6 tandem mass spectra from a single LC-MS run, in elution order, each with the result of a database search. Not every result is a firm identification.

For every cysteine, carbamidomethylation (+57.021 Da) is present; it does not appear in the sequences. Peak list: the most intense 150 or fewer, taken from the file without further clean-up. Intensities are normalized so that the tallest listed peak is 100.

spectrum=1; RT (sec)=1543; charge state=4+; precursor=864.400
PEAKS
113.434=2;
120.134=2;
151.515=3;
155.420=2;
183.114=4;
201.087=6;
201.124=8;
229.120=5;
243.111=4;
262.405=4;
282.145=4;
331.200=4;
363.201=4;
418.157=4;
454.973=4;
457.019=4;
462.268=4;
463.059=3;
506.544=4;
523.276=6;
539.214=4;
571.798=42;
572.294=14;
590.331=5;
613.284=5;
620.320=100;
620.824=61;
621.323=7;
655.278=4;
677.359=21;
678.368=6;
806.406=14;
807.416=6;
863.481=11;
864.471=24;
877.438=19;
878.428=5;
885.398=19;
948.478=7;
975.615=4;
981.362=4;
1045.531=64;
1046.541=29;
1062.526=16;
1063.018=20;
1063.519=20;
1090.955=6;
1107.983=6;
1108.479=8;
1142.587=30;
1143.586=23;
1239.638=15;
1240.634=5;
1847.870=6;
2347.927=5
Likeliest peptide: EVAENQQNQSSDPEEEKGSQPPPAAESQSSLR at M+1 (0.90)
Peak identities: 620.320 y12^2, 1045.531 y10, 620.824 y12^2 13C, 571.798 y11^2, 1142.587 y11, 1046.541 y10 13C, 1143.586 y11 13C, 677.359 y6, 877.438 y8, 1062.526 y20^2, 1239.638 y12, 806.406 y7, 572.294 y11^2 13C, 201.124 a2, 1108.479 b20^2 13C, 621.323 y12^2 13C2, 948.478 y9, 1107.983 b20^2, 201.087 internal AE, 678.368 y6 13C, 807.416 y7 13C, 523.276 y10^2, 1240.634 y12 13C, 229.120 b2, 590.331 y5, 613.284 internal PEEEK, 418.157 internal QSSD, 282.145 b3-18, 462.268 y4, 243.111 internal NQ

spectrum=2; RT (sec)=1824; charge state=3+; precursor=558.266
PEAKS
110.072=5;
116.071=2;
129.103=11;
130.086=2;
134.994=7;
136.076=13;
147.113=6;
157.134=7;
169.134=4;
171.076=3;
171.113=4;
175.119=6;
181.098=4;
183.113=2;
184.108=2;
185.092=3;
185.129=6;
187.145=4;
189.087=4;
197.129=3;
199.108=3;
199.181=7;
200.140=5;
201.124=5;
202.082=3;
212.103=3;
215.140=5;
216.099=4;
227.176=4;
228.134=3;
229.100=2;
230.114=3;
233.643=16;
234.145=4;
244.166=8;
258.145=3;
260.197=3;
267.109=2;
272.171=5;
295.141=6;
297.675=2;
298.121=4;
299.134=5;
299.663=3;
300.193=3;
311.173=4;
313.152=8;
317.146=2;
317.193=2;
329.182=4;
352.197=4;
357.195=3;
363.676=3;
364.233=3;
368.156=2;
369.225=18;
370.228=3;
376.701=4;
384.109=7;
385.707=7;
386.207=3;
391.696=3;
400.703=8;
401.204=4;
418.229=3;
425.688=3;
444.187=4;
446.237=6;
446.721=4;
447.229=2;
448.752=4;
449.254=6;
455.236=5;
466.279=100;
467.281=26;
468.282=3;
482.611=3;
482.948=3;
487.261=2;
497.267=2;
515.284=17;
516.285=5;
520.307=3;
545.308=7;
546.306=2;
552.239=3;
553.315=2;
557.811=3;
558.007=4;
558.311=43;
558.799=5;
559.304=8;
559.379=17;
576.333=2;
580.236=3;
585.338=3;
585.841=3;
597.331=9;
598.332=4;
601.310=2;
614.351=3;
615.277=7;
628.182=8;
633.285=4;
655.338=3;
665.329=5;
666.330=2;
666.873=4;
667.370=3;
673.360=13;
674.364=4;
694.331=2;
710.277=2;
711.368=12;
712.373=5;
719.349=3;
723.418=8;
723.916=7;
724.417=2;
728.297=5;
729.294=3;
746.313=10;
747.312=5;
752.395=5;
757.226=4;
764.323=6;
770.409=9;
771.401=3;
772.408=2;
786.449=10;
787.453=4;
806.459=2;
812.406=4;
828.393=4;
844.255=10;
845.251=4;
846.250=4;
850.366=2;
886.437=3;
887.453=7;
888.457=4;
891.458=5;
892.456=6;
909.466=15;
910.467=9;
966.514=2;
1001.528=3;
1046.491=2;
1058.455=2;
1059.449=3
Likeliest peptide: AGTSSQTMPTNMPPPR (0.99)
Peak identities: 466.279 y4, 467.281 y4 13C, 369.225 y3, 233.643 y4^2, 909.466 y8, 711.368 y6, 746.313 b8-18, 910.467 y8 13C, 313.152 internal PTN, 615.277 b7-18, 175.119 y1, 449.254 y4-17, 764.323 b8, 295.141 internal PTN-18, 272.171 y2, 891.458 y8-18, 712.373 y6 13C, 747.312 b8-18 13C, 455.236 y8^2, 299.134 b4-18, 812.406 y7, 352.197 y3-17, 446.721 y8-17^2, 633.285 b7, 234.145 y4^2 13C, 468.282 y4 13C2, 230.114 b3, 370.228 y3 13C, 212.103 b3-18, 1059.449 b11-17, 1058.455 b11-18, 317.146 b4, 694.331 y6-17

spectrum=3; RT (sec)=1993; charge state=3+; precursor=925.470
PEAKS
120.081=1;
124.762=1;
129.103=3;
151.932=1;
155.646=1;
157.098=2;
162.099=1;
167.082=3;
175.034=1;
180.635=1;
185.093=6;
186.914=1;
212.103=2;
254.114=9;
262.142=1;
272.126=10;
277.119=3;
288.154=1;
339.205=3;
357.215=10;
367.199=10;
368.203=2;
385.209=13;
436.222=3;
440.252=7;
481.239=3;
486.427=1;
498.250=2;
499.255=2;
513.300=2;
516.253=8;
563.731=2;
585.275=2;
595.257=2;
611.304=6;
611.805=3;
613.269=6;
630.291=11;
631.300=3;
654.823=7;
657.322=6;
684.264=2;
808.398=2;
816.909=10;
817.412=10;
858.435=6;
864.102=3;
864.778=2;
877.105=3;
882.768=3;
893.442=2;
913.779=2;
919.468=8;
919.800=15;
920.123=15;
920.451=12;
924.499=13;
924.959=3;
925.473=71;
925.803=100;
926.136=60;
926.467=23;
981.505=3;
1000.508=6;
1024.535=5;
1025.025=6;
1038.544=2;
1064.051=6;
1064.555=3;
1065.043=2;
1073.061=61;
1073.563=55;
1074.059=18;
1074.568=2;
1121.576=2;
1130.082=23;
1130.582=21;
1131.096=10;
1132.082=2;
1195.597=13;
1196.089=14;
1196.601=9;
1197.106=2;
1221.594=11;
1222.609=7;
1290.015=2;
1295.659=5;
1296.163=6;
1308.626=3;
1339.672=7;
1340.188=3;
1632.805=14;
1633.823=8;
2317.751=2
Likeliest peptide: PSSLMNPSLSKPNISPSHSRPPGGSDK (0.90)
Peak identities: 925.803 prec^3 13C, 925.473 prec^3, 1073.061 y21^2, 926.136 prec^3 13C2, 1073.563 y21^2 13C, 1130.082 y22^2, 926.467 prec^3 13C3, 1130.582 y22^2 13C, 1074.059 y21^2 13C2, 919.800 prec-17^3, 1196.089 y23^2 13C, 1632.805 y16, 1195.597 y23^2, 385.209 b4, 1221.594 y12, 630.291 b6, 817.412 y16^2 13C, 367.199 b4-18, 357.215 a4, 816.909 y16^2, 272.126 b3, 254.114 b3-18, 1196.601 y23^2 13C2, 919.468 prec-18^3, 516.253 b5, 654.823 y13^2, 657.322 y7, 613.269 b6-17, 185.093 b2, 611.304 y12^2, 1296.163 y25^2 13C, 1064.051 y21-18^2, 1295.659 y25^2, 1024.535 y20^2, 1308.626 y13, 167.082 b2-18, 981.505 b19^2, 1064.555 y21-18^2 13C, 129.103 y1-18, 611.805 y12^2 13C, 631.300 b6 13C, 1121.576 y22-17^2, 1074.568 y21^2 13C3, 157.098 a2, 808.398 y16-17^2, 1197.106 y23^2 13C3, 368.203 b4-18 13C, 212.103 internal NP, 262.142 y2, 288.154 internal SSL

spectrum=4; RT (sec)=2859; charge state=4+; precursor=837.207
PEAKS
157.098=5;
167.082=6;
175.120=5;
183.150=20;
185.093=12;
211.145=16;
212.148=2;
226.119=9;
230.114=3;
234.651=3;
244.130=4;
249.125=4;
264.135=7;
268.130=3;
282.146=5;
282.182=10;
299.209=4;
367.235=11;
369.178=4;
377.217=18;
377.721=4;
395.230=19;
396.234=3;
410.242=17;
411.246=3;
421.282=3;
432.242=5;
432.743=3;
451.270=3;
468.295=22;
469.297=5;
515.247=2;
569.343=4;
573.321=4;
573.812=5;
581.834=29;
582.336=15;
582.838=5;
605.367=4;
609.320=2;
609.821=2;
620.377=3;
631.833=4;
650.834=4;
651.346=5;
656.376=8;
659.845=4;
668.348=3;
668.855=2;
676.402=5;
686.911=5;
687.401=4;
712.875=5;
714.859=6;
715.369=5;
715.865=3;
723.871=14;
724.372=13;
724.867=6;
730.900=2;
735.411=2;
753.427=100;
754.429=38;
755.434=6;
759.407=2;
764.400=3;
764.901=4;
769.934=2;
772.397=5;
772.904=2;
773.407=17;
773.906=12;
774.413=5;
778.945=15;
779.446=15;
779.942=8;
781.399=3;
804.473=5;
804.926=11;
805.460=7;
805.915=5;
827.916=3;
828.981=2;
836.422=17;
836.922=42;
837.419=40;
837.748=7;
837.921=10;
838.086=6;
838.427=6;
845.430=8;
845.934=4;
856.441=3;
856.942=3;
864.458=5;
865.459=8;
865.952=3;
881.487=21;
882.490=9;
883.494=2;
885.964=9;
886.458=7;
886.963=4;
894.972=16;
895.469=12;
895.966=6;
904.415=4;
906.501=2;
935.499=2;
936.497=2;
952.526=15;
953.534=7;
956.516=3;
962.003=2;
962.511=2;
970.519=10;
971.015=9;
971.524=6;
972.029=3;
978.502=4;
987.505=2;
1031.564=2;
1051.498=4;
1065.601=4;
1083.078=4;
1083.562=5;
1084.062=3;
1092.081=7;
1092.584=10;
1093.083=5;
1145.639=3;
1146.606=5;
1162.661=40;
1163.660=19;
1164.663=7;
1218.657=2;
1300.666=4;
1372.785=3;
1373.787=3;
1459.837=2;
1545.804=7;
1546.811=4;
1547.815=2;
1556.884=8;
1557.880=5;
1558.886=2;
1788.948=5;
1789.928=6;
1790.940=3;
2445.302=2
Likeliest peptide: GSVPSPSPRPQALDATQVPSPLPLAQPSTPPVR at M+1 (0.90)
Peak identities: 753.427 y7, 1162.661 y11, 754.429 y7 13C, 581.834 y11^2, 468.295 y4, 881.487 y8, 183.150 internal PL-28, 1163.660 y11 13C, 395.230 internal PSPL, 377.217 y7^2, 410.242 internal PQAL, 894.972 b18^2, 211.145 internal PL, 778.945 y15^2, 582.336 y11^2 13C, 779.446 y15^2 13C, 952.526 y9, 895.469 b18^2 13C, 185.093 internal PS, 1092.584 b22^2 13C, 282.182 internal PLA, 882.490 y8 13C, 885.964 b18-18^2, 226.119 b3-18, 656.376 y6, 845.430 b17^2, 779.942 y15^2 13C2, 865.459 b9, 1556.884 y15, 953.534 y9 13C, 1092.081 b22^2, 886.458 b18-18^2 13C, 264.135 internal PSP-18, 1164.663 y11 13C2, 755.434 y7 13C2, 167.082 internal PS-18, 895.966 b18^2 13C2, 686.911 y13^2, 1557.880 y15 13C, 582.838 y11^2 13C2, 864.458 y8-17, 432.242 y8-18^2, 469.297 y4 13C, 1093.083 b22^2 13C2, 282.146 internal PSP, 157.098 internal PS-28, 772.397 b16-18^2, 175.120 y1, 1083.562 b22-17^2, 569.343 y5, 605.367 internal PSPLPL, 845.934 b17^2 13C, 573.321 y11-17^2, 377.721 y7^2 13C, 1065.601 y10, 369.178 internal PSPS, 886.963 b18-18^2 13C2, 978.502 b20-17^2, 244.130 b3, 1083.078 b22-18^2, 432.743 y8-18^2 13C, 620.377 internal PLPLAQ, 1145.639 y11-17, 1084.062 b22-17^2 13C, 234.651 y4^2, 396.234 internal PSPL 13C, 421.282 internal PLPL, 781.399 b16^2, 451.270 y4-17, 230.114 internal TQ, 411.246 internal PQAL 13C, 883.494 y8 13C2, 935.499 y9-17, 212.148 internal PL 13C, 1558.886 y15 13C2, 772.904 b16-18^2 13C, 769.934 y15-18^2, 1459.837 y14, 936.497 y9-17 13C, 735.411 y7-18

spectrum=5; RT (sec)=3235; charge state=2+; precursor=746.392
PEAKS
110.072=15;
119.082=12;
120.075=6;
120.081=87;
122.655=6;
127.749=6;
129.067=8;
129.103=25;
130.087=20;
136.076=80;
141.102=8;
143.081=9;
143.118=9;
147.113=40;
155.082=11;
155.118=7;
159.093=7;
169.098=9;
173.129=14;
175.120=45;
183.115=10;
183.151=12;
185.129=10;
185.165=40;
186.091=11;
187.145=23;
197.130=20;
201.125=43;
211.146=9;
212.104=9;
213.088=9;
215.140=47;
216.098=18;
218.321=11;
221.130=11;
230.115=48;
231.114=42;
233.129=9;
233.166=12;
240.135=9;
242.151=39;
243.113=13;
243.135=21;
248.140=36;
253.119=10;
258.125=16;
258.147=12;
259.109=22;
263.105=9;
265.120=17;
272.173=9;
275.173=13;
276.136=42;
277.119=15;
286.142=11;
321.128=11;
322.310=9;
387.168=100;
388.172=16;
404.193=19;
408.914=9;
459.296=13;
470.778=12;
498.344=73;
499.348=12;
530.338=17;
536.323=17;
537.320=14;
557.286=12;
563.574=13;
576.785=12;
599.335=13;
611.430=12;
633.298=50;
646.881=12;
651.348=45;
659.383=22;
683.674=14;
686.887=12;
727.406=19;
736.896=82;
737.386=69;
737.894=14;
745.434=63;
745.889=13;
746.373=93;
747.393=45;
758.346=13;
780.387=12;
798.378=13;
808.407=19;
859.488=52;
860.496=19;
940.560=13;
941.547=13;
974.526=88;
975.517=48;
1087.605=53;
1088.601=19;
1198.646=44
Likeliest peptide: Q(deam)FQLDSLEAALQK (0.45); else QFQLDSLEAALQK at M+1 (0.30); else QFQ(deam)LDSLEAALQK (0.25)
Peak identities (best match): 387.168 b3-18, 974.526 y9, 120.081 imm(F), 737.386 prec-18^2, 1087.605 y10, 859.488 y8, 633.298 b5, 1198.646 y11-17, 147.113 y1, 129.103 y1-18, 259.109 b2-18, 659.383 y6, 130.087 y1-17, 860.496 y8 13C, 1088.601 y10 13C, 530.338 y5, 388.172 b3-18 13C, 277.119 b2, 737.894 prec-18^2 13C, 459.296 y4, 599.335 y11-18^2, 275.173 y2, 258.147 y2-17

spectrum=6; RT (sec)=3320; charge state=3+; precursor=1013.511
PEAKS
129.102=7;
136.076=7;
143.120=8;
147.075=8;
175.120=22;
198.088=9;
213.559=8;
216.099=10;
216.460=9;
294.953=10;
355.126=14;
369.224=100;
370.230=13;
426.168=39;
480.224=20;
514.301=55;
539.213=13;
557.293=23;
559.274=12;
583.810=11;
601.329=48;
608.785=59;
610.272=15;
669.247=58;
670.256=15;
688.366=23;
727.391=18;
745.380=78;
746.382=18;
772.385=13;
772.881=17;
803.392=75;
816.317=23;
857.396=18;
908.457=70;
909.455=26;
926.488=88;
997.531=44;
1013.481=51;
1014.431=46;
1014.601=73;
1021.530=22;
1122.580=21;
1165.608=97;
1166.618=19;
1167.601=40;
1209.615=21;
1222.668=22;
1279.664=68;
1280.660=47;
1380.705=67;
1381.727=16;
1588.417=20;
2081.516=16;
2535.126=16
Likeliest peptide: KSQASVSDPMNALQSLTGGPAAGAAGIGMPPR at M+1 (0.55); else KSQASVSDPMNALQ(deam)SLTGGPAAGAAGIGMPPR (0.35)
Peak identities (best match): 369.224 y3, 1165.608 y13, 926.488 y10, 803.392 b8, 908.457 b18^2, 1279.664 y15, 1380.705 y16, 608.785 b12^2, 601.329 b6, 1280.660 y15 13C, 997.531 y11, 688.366 b7, 557.293 y5, 175.120 y1, 1166.618 y13 13C, 727.391 y7, 772.881 b15^2, 370.230 y3 13C, 216.099 internal SQ, 198.088 internal SQ-18

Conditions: Sample source (organism): Homo sapiens. Proteins were digested with trypsin. The method of fragmentation was HCD.